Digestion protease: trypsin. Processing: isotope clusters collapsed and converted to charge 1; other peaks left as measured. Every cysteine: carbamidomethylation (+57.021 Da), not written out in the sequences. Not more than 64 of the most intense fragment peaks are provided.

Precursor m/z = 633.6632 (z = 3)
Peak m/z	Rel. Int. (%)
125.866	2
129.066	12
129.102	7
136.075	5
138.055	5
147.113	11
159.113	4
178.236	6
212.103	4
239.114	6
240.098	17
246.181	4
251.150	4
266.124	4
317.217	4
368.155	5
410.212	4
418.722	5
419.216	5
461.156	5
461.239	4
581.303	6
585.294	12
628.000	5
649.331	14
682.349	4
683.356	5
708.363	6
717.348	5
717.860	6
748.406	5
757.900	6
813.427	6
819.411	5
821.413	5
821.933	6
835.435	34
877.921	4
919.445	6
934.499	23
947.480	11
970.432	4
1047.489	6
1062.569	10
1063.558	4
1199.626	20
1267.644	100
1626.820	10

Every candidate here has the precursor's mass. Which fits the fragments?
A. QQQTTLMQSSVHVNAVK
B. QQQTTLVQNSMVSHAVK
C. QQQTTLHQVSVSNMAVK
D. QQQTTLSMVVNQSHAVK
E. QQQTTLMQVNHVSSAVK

Option: C; peptide: QQQTTLHQVSVSNMAVK. Matched b and y fragment ions: 7 for A, 7 for B, 13 for C, 7 for D and 7 for E.

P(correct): 0.99
Peak annotations: 147.11 y1+; 246.18 y2+; 317.22 y3+; 159.11 y3++; 649.33 y6+; 748.41 y7+; 835.44 y8+; 934.50 y9+; 1062.57 y10+; 1199.63 y11+; 757.90 y14++; 821.93 y15++; 419.22 b7++; 129.10 y1-H2O+; 813.43 y15-NH3++; 239.11 b2-H2O+; 240.10 b2-NH3+; 368.16 b3-NH3+; 682.35 b6-H2O+; 819.41 b7-H2O+; 410.21 b7-H2O++; 947.48 b8-H2O+; 717.35 b13-H2O++; 717.86 b13-NH3++; 628.00 prec-NH3+++; 251.15 int. LH; 266.12 int. HQ